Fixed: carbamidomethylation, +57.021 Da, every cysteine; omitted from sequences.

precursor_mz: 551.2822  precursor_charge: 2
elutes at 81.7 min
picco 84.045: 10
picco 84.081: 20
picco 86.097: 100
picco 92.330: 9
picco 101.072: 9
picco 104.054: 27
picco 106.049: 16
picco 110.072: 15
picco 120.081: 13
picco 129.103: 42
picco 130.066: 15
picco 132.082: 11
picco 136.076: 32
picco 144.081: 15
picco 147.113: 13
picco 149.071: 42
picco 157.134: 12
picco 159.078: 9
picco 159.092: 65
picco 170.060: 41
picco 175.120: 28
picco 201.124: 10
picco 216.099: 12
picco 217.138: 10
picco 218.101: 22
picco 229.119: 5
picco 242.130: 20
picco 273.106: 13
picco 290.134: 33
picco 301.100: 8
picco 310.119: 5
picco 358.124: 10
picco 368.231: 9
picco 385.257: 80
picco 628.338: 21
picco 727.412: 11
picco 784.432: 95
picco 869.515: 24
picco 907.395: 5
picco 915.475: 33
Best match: WMGVQDPIR (99%)
Calculated monoisotopic mass: 1100.5437 Da | Error: +5.6 ppm | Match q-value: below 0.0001 | Protein's organism: Mus musculus | Residues whose order the peaks leave open: Q5-D6, P7-I8
Ion assignments:
m/z 86.097: imm(L/I)
m/z 784.432: y7
m/z 385.257: y3
m/z 159.092: imm(W)
m/z 915.475: y8
m/z 290.134: a2
m/z 175.120: y1
m/z 104.054: imm(M)
m/z 628.338: y5
m/z 242.130: y4-17(2+)
m/z 727.412: y6
m/z 84.045: imm(Q-17)
m/z 101.072: imm(Q)
m/z 368.231: y3-17

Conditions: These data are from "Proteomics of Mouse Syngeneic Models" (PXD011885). The sample was taken from Mus musculus. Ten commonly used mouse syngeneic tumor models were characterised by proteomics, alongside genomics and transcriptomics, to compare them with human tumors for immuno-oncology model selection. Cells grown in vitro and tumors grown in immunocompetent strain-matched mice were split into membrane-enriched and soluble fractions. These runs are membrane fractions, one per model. Experimental condition: strain: EL4; tumor type: T cell lymphoma; extract: membrane-enriched fraction. Proteins were proteolysed with trypsin. Note that the data were acquired on Q Exactive with HCD fragmentation.